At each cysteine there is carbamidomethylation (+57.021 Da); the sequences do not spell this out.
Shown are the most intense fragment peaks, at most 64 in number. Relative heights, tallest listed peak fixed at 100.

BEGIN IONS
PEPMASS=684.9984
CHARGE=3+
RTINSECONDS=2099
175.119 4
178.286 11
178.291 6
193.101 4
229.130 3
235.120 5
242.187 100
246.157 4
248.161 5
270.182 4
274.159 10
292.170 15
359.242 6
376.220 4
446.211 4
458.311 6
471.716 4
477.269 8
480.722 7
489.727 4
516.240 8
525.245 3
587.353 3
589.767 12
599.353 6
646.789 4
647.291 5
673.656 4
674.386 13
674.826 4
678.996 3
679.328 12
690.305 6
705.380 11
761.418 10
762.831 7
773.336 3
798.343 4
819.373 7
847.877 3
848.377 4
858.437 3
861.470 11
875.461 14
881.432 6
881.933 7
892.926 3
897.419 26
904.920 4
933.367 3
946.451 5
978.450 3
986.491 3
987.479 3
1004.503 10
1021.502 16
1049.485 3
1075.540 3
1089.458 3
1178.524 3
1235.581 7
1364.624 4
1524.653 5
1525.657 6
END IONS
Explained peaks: 875.461 = y(8), 674.386 = y(6), 589.767 = b(11)++, 679.328 = prec-NH3+++, 1004.503 = y(9), 761.418 = y(7), 516.240 = b(10)-H2O++, 480.722 = b(9)-H2O++, 458.311 = y(4), 359.242 = y(3), 690.305 = b(13)++, 647.291 = b(12)++ isotope, 235.120 = b(2), 246.157 = y(2), 446.211 = b(8)++, 1364.624 = y(13), 646.789 = b(12)++, 798.343 = b(15)++, 848.377 = b(16)++ isotope, 175.119 = y(1), 489.727 = b(9)++, 587.353 = y(5), 1049.485 = b(10), 678.996 = prec-H2O+++, 847.877 = b(16)++, 1075.540 = y(10), 1178.524 = b(11), 986.491 = y(9)-H2O, 987.479 = y(9)-NH3, 525.245 = b(10)++, 858.437 = y(8)-NH3, 978.450 = b(9), 229.130 = y(2)-NH3
Candidate peptides:
- HPHVFADSSAENSSEVLAR: 99%
Molecular formula: C87H133N27O31 | Theoretical neutral mass: 2051.9661 Da | Error: +3.5 ppm | Intensity explained: 37% | Species: Escherichia coli | Neutral mass: 2051.973 Da | Order taken from the database: H1-P2, H3-A6, D7-S8

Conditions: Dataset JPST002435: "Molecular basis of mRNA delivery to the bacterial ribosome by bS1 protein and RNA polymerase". The analysed material came from Escherichia coli. Recorded for this sample: fraction: peptide SEC fraction 9. The proteins underwent trypsin digestion. Spectra were acquired by HCD fragmentation; the instrument was Orbitrap Fusion Lumos.